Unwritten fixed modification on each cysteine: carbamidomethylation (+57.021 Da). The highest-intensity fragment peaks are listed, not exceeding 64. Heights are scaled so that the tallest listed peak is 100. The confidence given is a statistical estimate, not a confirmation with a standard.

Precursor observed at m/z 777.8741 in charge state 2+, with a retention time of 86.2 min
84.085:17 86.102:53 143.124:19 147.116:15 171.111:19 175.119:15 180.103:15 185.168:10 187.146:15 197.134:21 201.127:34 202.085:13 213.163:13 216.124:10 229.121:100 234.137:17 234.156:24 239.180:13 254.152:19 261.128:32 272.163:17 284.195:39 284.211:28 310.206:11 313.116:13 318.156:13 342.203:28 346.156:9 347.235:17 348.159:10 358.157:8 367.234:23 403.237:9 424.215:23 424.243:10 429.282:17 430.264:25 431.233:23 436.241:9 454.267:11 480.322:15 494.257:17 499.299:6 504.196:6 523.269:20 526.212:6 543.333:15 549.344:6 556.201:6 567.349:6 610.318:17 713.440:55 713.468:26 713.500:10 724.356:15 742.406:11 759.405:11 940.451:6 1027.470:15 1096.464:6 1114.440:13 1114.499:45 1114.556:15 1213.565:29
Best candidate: VEIVSSSENSVGGYK
Confidence: confident
Precursor error: -15.2 ppm | Intensity explained: 26% | Cleavages seen: 8 of 14 | Organism: Helicobacter pylori | Precursor neutral mass: 1553.734 Da | Residues whose order the peaks leave open: V1-E2, S7-E8, S10-V11, G12-K15
Peak assignments: [(424.215, "y4"), (610.318, "y6"), (724.356, "y7"), (940.451, "y9"), (1027.470, "y10"), (1114.499, "y11"), (1213.565, "y12"), (229.121, "b2"), (342.203, "b3"), (201.127, "a2")]

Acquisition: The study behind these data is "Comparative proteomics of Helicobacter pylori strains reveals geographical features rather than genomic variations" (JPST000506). Recorded for this sample: organism: Helicobacter pylori. The protease here was trypsin.